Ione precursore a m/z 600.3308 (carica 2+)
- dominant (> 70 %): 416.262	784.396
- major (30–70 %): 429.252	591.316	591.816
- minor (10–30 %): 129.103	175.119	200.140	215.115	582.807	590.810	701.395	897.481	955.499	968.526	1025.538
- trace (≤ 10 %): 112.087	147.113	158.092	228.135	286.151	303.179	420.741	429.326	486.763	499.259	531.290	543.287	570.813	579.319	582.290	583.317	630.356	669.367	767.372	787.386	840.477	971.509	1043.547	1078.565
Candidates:
* NIDRAVDIAGR (almost certain, 99%)
Mods: none
Theoretical neutral mass: 1198.6418 Da
Explained intensity: 78%
Cleavages seen: 9 of 10
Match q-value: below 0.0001
Source protein: Probable transcription termination protein NusA (nusA, Q6LXI5)
Residues: 120-130
Species: Methanococcus maripaludis
Residues the ladder does not order: N1-I2
Fragment annotation: 112.087 = immonium R-17 | 158.092 = y1-17 | 175.119 = y1 | 200.140 = a2 | 215.115 = y2-17 | 228.135 = b2 | 286.151 = y3-17 | 303.179 = y3 | 416.262 = y4 | 420.741 = y8-17^2 | 429.252 = y8^2 | 486.763 = y9^2 | 499.259 = b4 | 531.290 = y5 | 591.816 = prec-17^2 | 630.356 = y6 | 669.367 = b6 | 701.395 = y7 | 767.372 = b7-17 | 784.396 = b7 | 840.477 = y8-17 | 897.481 = b8 | 955.499 = y9-17 | 968.526 = b9 | 1025.538 = b10

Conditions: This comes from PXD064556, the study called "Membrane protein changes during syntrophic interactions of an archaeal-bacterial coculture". The study covers Nitratidesulfovibrio vulgaris str. Hildenborough and Methanococcus maripaludis S2. Recorded for this sample: treatment: monoculture; material: whole cells; medium: CCMA medium, anaerobic, 37 °C; time: stationary phase. Digestion of the proteins employed trypsin. For these measurements the instrument was Orbitrap Exploris 480 and fragmentation was done by HCD.